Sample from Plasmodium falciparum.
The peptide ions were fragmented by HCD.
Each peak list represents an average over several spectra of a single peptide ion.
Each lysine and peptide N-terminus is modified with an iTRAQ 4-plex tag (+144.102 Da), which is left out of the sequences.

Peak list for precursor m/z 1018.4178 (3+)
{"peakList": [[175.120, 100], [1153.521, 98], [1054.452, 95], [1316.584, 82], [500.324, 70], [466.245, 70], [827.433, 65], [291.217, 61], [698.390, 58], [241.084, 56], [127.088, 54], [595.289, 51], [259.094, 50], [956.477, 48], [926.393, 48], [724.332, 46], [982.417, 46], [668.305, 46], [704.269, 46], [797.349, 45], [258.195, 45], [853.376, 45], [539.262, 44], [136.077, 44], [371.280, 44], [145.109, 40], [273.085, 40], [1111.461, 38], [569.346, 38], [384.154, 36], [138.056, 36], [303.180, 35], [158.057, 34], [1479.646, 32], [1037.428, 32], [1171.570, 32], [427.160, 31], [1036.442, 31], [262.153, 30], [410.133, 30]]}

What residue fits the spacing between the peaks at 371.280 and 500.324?
Gap 129.044: glutamate (E), residue mass 129.043.

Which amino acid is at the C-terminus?
Arginine, symbol R.

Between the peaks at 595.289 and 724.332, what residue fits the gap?
The match is glutamate (E): gap 129.043, residue mass 129.043.

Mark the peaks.
immonium Y 136.08
intact tag 145.11
y1 175.12
EE-H2O internal 241.08
b1 258.20
EE internal 259.09
y2 303.18
b2 371.28
IES(+79.97) internal 410.13
y3 466.25
b3 500.32
b4-H3PO4 569.35
y4 595.29
b5-H3PO4 698.39
y5 724.33
b6-H3PO4 827.43
y6 853.38
b7-H3PO4 956.48
y7 982.42
b7-H2O 1036.44
b7-H2O+i 1037.43
b7 1054.45
y8 1111.46
b9-H3PO4 1171.57
b11-NH3 1479.65

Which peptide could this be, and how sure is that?
IIES(+79.97)EEETNINSDDEEEEEEYQR (high, 99%)

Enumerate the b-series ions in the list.
b1, b2, b3 and b7.

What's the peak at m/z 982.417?
m/z 982.417 is y7: the last 7 residues (EEEEYQR), charge 1+.

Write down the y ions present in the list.
y1, y2, y3, y4, y5, y6, y7 and y8.